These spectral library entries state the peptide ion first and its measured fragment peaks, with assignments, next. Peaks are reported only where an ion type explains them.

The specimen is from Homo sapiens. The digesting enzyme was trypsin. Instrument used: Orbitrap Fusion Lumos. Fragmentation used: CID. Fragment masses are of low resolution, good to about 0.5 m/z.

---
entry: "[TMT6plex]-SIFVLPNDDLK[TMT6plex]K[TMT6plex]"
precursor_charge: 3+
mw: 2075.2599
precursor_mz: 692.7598
mz: [1288.78,1287.80,1231.69,1230.67,1116.67,1115.66,880.62,851.27,824.15,790.58,789.46,750.62,701.08,687.01,677.53,676.42,644.51,578.30,577.31,481.32,430.18,423.92,402.24,376.27,317.18]
intensity: [71,159,100,186,107,128,211,106,335,173,489,199,193,289,100,253,778,87,221,469,100,999,135,238,83]
assignment: ["y7 isotope","y7","b9 isotope","b9","b8 isotope","b8","y11^2+","b11^2+","y10^2+","b5 isotope","b5","y9^2+","y8^2+","parent-H2O^3+","b4 isotope","b4","y7^2+","b3 isotope","b3","y4^2+","y7^3+ or b2","y3^2+","a2","y1","b1"]
Estimated probability: 99%